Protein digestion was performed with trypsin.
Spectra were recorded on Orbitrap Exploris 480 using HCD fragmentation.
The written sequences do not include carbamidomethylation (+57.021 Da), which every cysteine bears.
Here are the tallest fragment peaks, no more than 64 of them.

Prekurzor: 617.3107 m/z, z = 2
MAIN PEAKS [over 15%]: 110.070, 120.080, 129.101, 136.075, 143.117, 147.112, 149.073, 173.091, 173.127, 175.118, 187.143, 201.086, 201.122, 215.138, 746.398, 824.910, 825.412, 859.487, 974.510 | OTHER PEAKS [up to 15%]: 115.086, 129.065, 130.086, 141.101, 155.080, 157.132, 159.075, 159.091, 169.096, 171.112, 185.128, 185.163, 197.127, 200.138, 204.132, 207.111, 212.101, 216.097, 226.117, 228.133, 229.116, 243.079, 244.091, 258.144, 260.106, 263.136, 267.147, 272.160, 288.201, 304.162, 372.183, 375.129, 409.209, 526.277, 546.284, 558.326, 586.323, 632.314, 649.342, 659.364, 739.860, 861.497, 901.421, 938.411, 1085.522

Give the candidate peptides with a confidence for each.
MQDLSILEER
Chance of being right: 0.99
Other candidates: none close

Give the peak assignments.
175.118 y1
304.162 y2
546.284 y4
659.364 y5
746.398 y6
859.487 y7
974.510 y8
260.106 b2
375.129 b3
1085.522 y9-NH3
243.079 b2-NH3

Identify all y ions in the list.
y1, y2, y4, y5, y6, y7 and y8.

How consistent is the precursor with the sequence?
Calculated m/z 617.3108 implies an error of -0.2 ppm.

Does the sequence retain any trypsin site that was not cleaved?
No, none.

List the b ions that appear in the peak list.
b2 and b3.